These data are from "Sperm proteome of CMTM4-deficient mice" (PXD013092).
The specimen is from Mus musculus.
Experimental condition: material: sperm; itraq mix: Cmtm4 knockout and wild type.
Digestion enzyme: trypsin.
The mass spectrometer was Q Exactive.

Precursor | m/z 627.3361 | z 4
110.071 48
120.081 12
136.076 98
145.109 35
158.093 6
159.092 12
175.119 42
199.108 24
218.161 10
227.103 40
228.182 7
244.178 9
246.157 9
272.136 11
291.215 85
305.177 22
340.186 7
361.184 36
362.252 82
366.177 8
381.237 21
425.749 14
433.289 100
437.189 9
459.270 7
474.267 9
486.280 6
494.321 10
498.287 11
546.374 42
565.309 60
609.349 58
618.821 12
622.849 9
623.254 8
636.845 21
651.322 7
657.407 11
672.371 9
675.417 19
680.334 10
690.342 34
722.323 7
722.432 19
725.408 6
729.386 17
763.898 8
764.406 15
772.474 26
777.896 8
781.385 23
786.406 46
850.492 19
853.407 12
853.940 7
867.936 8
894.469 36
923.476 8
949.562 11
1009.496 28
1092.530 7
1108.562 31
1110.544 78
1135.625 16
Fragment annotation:
Imm-H	110.071
Imm-Y	136.076
tag ion	145.109
int. PE-28	199.108
int. PE	227.103
b1	244.178
y1	291.215
b4^2	305.177
int. PEI	340.186
y2	362.252
int. HLD	366.177
b2	381.237
b6^2	425.749
y3	433.289
int. HANN	437.189
b3	494.321
y4	546.374
b4	609.349
b10^2	636.845
y5-18	657.407
y5	675.417
b5	722.432
b12^2	729.386
y6	772.474
b13-17^2	777.896
b13^2	786.406
b6	850.492
b14^2	867.936
b7	949.562
b19^2	1108.562
b9	1135.625
Hits:
- [iTRAQ4plex]-VHLDIQVGEHANNYPEIAAK[iTRAQ4plex], probability 99%
Modified residues: an iTRAQ 4-plex tag on the N-terminus and an iTRAQ 4-plex tag on K20
Calculated monoisotopic mass: 2505.3220 Da
Intensity explained: 63%
Protein match: Transmembrane emp24 domain-containing protein 4 (Tmed4, Q8R1V4)
Residues: 131-150
Organism: Mus musculus
Precursor neutral mass: 2505.315 Da